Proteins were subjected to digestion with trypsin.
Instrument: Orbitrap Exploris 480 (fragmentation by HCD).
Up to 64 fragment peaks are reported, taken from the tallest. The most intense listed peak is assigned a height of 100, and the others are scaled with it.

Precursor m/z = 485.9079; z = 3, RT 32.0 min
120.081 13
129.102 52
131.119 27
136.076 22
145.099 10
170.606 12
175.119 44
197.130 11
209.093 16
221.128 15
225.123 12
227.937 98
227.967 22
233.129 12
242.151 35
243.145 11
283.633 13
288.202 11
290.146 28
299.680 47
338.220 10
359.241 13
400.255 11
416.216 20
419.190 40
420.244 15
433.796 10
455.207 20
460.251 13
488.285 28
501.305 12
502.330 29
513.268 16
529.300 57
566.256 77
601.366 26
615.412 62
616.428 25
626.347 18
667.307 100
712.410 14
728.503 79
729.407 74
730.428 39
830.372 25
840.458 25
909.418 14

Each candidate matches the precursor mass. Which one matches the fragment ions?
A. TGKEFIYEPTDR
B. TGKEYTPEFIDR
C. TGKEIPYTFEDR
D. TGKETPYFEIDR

Option: C; peptide: TGKEIPYTFEDR. Matched b and y ions stand at 3 for A, 3 for B, 10 for C and 3 for D.

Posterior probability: 0.99
Fragment annotation: 120.081 F immonium; 136.076 Y immonium; 175.119 y1+; 283.633 y4++; 290.146 y2+; 416.216 b4+; 419.190 y3+; 455.207 y7-H2O++; 501.305 a5+; 529.300 b5+; 566.256 y4+; 626.347 b6+; 667.307 y5+; 830.372 y6+; 909.418 y7-H2O+